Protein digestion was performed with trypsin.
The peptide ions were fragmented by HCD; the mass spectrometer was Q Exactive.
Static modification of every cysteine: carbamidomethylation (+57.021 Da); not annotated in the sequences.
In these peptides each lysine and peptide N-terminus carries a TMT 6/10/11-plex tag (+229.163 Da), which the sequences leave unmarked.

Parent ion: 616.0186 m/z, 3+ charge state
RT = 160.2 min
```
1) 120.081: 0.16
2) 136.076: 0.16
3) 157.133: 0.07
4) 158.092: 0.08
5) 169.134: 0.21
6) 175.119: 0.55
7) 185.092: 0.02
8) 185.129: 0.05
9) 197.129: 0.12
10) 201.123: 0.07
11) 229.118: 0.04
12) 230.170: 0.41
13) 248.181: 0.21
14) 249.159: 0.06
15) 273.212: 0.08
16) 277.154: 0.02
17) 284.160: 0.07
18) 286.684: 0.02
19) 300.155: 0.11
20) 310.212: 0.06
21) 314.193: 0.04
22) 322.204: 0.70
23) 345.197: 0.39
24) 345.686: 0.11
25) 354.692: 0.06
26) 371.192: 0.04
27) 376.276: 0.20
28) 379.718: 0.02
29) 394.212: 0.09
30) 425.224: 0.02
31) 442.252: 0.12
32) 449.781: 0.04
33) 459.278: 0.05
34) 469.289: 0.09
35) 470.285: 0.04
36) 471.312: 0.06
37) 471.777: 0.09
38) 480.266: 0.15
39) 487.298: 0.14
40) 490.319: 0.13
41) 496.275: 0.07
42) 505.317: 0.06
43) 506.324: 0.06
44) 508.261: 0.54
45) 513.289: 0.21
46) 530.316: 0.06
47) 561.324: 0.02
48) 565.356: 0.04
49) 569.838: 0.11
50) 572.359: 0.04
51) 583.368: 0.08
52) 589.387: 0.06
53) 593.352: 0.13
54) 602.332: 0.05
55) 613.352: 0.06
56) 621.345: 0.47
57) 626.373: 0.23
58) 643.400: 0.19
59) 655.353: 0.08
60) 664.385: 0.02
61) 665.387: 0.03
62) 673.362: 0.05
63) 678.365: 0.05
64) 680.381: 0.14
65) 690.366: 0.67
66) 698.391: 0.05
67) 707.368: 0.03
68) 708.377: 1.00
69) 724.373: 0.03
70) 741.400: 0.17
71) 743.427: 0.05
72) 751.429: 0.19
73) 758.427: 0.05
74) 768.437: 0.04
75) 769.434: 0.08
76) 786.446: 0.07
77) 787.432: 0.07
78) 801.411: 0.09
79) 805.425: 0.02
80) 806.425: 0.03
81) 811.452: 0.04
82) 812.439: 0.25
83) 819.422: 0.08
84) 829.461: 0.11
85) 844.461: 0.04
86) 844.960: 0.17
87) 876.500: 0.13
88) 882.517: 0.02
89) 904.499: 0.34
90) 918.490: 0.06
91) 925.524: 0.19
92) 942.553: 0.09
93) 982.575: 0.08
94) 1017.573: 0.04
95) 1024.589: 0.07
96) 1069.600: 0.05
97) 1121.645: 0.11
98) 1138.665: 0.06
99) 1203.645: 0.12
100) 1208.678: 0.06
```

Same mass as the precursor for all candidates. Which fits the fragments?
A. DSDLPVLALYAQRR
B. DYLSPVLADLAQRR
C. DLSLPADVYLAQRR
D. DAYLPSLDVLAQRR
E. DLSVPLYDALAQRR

Result: B, DYLSPVLADLAQRR. Matching b and y ions: 5 for A, 22 for B, 8 for C, 8 for D and 10 for E.

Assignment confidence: 0.99
Peak labels: imm(Y) 136.076, LA-CO internal 157.133, y1-NH3 158.092, PV-CO internal 169.134, y1 175.119, SP internal 185.092, LA internal 185.129, PV internal 197.129, LS internal 201.123, DL internal 229.118, tag ion 230.170, YL-CO internal 249.159, YL internal 277.154, SPV internal 284.160, LAD internal 300.155, PVL internal 310.212, y2-NH3 314.193, y5++ 322.204, b1 345.197, ADLA internal 371.192, y6++ 379.718, y3-NH3 442.252, y3 459.278, LAQR internal 469.289, y8++ 471.777, a2 480.266, PVLAD internal 496.275, b2 508.261, y4-NH3 513.289, y4 530.316, y10-NH3++ 561.324, y10++ 569.838, a3 593.352, y11++ 613.352, b3 621.345, y5-NH3 626.373, y5 643.400, a4 680.381, b4-H2O 690.366, b4 708.377, y6-NH3 741.400, y13++ 751.429, y6 758.427, b5 805.425, y7-H2O 811.452, y7-NH3 812.439, y7 829.461, a6 876.500, b6 904.499, y8-NH3 925.524, y8 942.553, b7 1017.573, y9-NH3 1024.589, y10-NH3 1121.645, y10 1138.665, b9 1203.645, y11-NH3 1208.678